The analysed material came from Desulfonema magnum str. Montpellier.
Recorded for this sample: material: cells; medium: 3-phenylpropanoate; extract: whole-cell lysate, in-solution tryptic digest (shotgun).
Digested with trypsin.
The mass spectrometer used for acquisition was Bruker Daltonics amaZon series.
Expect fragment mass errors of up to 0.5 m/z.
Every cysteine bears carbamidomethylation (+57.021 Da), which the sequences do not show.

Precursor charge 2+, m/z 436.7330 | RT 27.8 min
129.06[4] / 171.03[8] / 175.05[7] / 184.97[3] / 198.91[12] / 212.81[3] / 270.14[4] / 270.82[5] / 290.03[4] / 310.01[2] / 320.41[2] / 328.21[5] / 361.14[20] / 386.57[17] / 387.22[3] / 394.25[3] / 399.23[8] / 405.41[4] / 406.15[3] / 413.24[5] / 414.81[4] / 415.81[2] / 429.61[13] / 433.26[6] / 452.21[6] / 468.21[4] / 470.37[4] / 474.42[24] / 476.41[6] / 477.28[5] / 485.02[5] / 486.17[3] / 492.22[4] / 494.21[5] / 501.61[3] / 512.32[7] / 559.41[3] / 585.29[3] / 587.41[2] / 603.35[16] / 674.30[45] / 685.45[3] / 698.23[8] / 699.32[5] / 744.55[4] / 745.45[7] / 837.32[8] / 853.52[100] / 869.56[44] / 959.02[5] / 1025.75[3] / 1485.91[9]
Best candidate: TPAEIADR
Probability correct: 99%
Mods: none
Molecular formula: C36H61N11O14
Monoisotopic mass: 871.4399 Da
Error: +13.2 ppm
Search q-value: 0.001
Organism: Desulfonema magnum
Observed mass: 871.451 Da
Stretches of unproven order: none
Assigned peaks: 175.05 y(1), 290.03 y(2), 361.14 y(3), 474.42 y(4), 603.35 y(5), 674.30 y(6), 386.57 y(7)++, 198.91 b(2), 270.14 b(3), 399.23 b(4), 512.32 b(5), 698.23 b(7), 585.29 y(5)-H2O, 494.21 b(5)-H2O, 171.03 a(2)